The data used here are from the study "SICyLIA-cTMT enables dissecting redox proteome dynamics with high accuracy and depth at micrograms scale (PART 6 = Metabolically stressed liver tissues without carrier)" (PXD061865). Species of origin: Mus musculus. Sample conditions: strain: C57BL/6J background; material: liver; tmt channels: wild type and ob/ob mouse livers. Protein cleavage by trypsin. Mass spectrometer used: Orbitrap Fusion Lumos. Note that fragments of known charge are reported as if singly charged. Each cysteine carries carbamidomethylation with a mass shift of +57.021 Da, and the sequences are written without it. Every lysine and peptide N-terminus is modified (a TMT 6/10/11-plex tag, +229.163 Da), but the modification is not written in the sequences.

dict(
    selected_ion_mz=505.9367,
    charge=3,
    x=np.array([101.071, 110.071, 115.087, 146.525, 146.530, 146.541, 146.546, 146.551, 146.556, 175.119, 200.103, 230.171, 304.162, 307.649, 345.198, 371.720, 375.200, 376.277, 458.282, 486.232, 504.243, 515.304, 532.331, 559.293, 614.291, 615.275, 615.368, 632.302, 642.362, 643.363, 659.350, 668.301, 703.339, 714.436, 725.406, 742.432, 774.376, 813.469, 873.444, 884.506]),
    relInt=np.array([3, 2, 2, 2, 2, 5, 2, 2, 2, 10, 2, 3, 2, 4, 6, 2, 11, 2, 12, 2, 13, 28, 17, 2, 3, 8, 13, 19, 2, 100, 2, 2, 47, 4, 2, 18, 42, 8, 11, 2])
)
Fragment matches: 101.071 = imm Q | 175.119 = y1 | 200.103 = internal AQ | 230.171 = intact tag | 304.162 = y2 | 307.649 = y5-H2O^2 | 345.198 = b1 | 375.200 = y3 | 458.282 = b2 | 486.232 = y4-H2O | 504.243 = y4 | 515.304 = b3 | 614.291 = y5-H2O | 615.275 = y5-NH3 | 615.368 = a4 | 632.302 = y5 | 643.363 = b4 | 703.339 = y6 | 714.436 = a5 | 725.406 = b5-NH3 | 742.432 = b5 | 774.376 = y7 | 813.469 = b6 | 873.444 = y8 | 884.506 = b7
Match: DLGQVAAQEAER
Confidence in the match: high, 99%
Lower-ranked matches: none found
PTMs: only the fixed ones
Calculated mass: 1514.7892 Da
Matched intensity: 88%
Backbone bonds with an ion: 11 of 11
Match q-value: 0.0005
Protein: Methylthioribose-1-phosphate isomerase (Mri1, Q9CQT1)
Protein positions: 102-113
Precursor neutral mass: 1514.788 Da
Residues the ladder does not order: none